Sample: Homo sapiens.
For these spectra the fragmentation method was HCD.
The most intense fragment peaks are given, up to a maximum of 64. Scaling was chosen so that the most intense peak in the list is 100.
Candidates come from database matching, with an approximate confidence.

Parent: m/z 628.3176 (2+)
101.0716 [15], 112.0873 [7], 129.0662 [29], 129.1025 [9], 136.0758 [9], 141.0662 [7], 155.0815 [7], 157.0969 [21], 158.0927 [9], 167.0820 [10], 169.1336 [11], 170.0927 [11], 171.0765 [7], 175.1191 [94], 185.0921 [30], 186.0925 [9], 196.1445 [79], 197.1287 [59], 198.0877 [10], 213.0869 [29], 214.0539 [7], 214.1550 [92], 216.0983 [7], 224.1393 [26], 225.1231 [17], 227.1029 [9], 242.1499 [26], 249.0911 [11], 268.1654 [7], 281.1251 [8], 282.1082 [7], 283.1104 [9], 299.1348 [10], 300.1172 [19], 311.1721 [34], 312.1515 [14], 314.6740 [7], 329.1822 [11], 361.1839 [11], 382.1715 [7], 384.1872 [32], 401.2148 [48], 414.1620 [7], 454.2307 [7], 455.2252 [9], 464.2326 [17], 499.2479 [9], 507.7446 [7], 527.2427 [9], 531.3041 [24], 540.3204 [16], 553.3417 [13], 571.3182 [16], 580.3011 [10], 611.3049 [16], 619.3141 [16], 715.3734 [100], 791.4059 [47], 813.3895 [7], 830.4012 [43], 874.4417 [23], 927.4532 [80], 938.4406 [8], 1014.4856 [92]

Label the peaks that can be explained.
101.0716 is a1; 112.0873 is imm R-17; 157.0969 is internal-SP-28; 158.0927 is y1-17; 167.0820 is internal-SP-18; 175.1191 is y1; 185.0921 is internal-SP; 213.0869 is internal-PD; 214.1550 is a2; 224.1393 is b2-18; 225.1231 is b2-17; 227.1029 is internal-PE; 242.1499 is b2; 268.1654 is internal-GLP; 282.1082 is internal-SPD-18; 300.1172 is internal-SPD; 311.1721 is b3-18; 314.6740 is y6^2; 329.1822 is b3; 384.1872 is y3-17; 401.2148 is y3; 414.1620 is internal-PDSGG; 455.2252 is y9-18^2; 464.2326 is y9^2; 507.7446 is y10^2; 527.2427 is internal-PDSGGL; 571.3182 is y5; 619.3141 is precursor-18^2; 715.3734 is y7; 830.4012 is y8; 927.4532 is y9; 1014.4856 is y10

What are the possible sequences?
QISPDSGGLPER
Reliability: 99%
Close rivals: none close

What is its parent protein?
Far upstream element-binding protein 2 (KHSRP, Q92945), residues 179 to 190.

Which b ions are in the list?
b2 and b3.